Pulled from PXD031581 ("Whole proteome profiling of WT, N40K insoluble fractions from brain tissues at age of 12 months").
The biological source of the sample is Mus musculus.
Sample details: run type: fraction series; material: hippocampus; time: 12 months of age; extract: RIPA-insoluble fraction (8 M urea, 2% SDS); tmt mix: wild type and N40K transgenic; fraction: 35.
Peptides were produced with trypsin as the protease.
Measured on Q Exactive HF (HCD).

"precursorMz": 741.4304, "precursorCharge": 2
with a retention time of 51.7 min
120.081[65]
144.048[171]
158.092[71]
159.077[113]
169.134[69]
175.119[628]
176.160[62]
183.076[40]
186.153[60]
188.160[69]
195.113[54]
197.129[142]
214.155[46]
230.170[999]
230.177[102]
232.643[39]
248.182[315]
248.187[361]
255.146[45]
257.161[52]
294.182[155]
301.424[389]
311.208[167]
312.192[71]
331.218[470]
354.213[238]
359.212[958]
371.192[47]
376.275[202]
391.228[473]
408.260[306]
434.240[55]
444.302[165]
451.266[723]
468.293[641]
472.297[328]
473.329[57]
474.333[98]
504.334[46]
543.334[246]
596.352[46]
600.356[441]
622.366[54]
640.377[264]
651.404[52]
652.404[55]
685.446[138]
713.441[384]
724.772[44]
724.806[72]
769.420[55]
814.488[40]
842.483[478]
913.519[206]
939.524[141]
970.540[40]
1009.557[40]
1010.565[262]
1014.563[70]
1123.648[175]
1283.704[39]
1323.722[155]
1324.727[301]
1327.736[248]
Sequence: (tmt)-EIAGLEATPPVR
ID confidence: 99%
PTMs: a TMT 6/10/11-plex tag on the N-terminus
Theoretical neutral mass: 1480.8452 Da
Matched intensity: 66%
Cleavages seen: 9 of 11
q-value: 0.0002
Protein: Inactive tyrosine-protein kinase PEAK1 (Peak1, Q69Z38)
Protein positions: 156-167
Measured neutral mass: 1480.846 Da
Residues whose order the peaks leave open: P9-V11
Assignments: y1 175.119, y4 468.293, y6 640.377, y7 769.420, y9 939.524, y10 1010.565, y11 1123.648, b1 359.212, b2 472.297, b3 543.334, b4 600.356, b5 713.441, b6 842.483, b7 913.519, b8 1014.563, y1-NH3 158.092, y2-NH3 257.161, y3-NH3 354.213, y4-NH3 451.266, y6-H2O 622.366, a1 331.218, a2 444.302, a5 685.446, a6 814.488, PV-CO internal 169.134, PP internal 195.113, PV internal 197.129, PPV internal 294.182, AGLE internal 371.192, cleaved tag 230.170